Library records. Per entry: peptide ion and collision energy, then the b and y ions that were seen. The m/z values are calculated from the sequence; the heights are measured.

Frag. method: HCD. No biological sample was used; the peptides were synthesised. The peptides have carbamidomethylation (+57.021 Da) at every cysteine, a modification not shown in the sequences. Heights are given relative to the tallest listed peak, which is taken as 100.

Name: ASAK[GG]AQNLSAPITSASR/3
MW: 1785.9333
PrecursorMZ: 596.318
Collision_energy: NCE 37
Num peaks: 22
159.076 8 b(2)
175.119 8 y(1)
262.151 2 y(2)
333.188 4 y(3)
366.206 13 y(7)^2+
393.199 2 b(7)^2+
420.220 12 y(4)
449.741 1 b(8)^2+
472.251 7 b(4)
521.268 62 y(5)
543.289 6 b(5)
634.352 23 y(6)
671.347 7 b(6)
731.405 100 y(7)
785.390 8 b(7)
802.442 21 y(8)
889.474 37 y(9)
898.474 1 b(8)
1002.558 3 y(10)
1056.543 1 b(10)
1116.601 2 y(11)
1315.696 1 y(13)

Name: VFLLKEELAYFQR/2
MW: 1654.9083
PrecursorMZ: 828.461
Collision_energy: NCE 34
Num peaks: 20
175.119 12 y(1)
247.144 100 b(2)
303.178 5 y(2)
360.228 42 b(3)
450.246 9 y(3)
473.312 3 b(4)
592.309 15 y(9)^2+
613.309 14 y(4)
648.851 5 y(10)^2+
684.346 25 y(5)
705.393 4 y(11)^2+
730.450 4 b(6)
778.927 4 y(12)^2+
797.430 25 y(6)
859.492 3 b(7)
926.473 39 y(7)
1055.516 88 y(8)
1183.611 67 y(9)
1296.695 37 y(10)
1409.779 14 y(11)

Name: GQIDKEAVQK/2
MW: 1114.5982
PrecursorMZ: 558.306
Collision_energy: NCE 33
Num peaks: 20
147.113 26 y(1)
186.087 100 b(2)
275.171 17 y(2)
299.171 9 b(3)
351.711 5 y(6)^2+
374.240 9 y(3)
409.224 4 y(7)^2+
414.198 6 b(4)
445.277 17 y(4)
465.766 26 y(8)^2+
529.796 3 y(9)^2+
542.293 3 b(5)
574.320 20 y(5)
671.336 16 b(6)
702.414 25 y(6)
742.373 26 b(7)
817.441 61 y(7)
841.441 28 b(8)
930.525 48 y(8)
969.500 7 b(9)

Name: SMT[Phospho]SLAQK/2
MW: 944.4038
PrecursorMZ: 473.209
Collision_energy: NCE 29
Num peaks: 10
147.113 100 y(1)
219.080 60 b(2)
230.150 8 y(4)^2+
275.171 22 y(2)
346.208 70 y(3)
400.094 14 b(3)
429.693 13 y(7)^2+
459.293 35 y(4)
546.325 90 y(5)
727.339 36 y(6)

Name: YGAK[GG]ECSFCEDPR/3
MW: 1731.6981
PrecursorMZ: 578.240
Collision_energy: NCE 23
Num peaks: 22
221.092 13 b(2)
272.172 100 y(2)
338.640 12 y(5)^2+
387.199 9 y(3)
412.174 18 y(6)^2+
455.690 10 y(7)^2+
516.241 25 y(4)
529.224 9 b(8)^2+
534.267 10 b(4)
535.705 7 y(8)^2+
600.226 7 y(9)^2+
609.239 6 b(9)^2+
663.310 12 b(5)
673.761 5 b(10)^2+
676.272 67 y(5)
721.295 15 y(10)^2+
731.274 40 b(11)^2+
756.814 14 y(11)^2+
785.325 23 y(12)^2+
823.340 32 y(6)
910.372 35 y(7)
1057.441 14 b(8)

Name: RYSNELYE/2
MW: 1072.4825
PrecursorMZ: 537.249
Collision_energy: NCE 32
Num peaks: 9
148.060 25 y(1)
311.124 31 y(2)
320.172 1 b(2)
325.648 2 b(5)^2+
407.204 2 b(3)
521.247 10 b(4)
650.289 100 b(5)
763.373 71 b(6)
926.437 18 b(7)

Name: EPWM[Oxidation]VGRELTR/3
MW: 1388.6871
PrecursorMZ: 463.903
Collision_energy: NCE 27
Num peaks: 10
175.119 5 y(1)
276.167 4 y(2)
337.701 5 y(5)^2+
366.212 100 y(6)^2+
389.251 4 y(3)
415.746 89 y(7)^2+
489.263 92 y(8)^2+
518.293 5 y(4)
582.303 95 y(9)^2+
630.830 3 y(10)^2+

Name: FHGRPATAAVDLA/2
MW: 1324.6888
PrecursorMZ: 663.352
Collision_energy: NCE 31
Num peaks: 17
203.139 11 y(2)
285.135 19 b(2)
318.166 2 y(3)
384.201 2 b(7)^2+
419.720 10 b(8)^2+
455.238 41 b(9)^2+
498.257 4 b(4)
504.772 14 b(10)^2+
562.286 100 b(11)^2+
589.817 2 y(12)^2+
618.828 11 b(12)^2+
767.395 2 b(7)
838.432 5 b(8)
909.469 20 b(9)
1008.537 13 b(10)
1041.569 8 y(11)
1123.564 38 b(11)

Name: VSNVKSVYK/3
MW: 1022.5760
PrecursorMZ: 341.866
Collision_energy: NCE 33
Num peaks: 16
147.113 96 y(1)
187.108 19 b(2)
301.151 23 b(3)
310.176 100 y(2)
312.689 6 y(5)^2+
362.224 6 y(6)^2+
400.219 3 b(4)
409.245 17 y(3)
419.245 11 y(7)^2+
462.761 18 y(8)^2+
496.277 76 y(4)
528.314 6 b(5)
615.346 15 b(6)
624.372 86 y(5)
723.440 47 y(6)
837.483 3 y(7)

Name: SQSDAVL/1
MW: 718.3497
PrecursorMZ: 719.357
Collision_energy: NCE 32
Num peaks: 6
216.098 100 b(2)
231.170 11 y(2)
303.130 21 b(3)
418.157 34 b(4)
489.194 64 b(5)
588.262 15 b(6)

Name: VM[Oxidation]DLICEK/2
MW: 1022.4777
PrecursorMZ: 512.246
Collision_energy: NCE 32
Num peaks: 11
147.113 8 y(1)
247.111 19 b(2)
276.155 10 y(2)
362.138 18 b(3)
436.186 55 y(3)
462.712 13 y(7)^2+
475.222 6 b(4)
549.270 38 y(4)
662.354 24 y(5)
777.381 100 y(6)
924.417 36 y(7)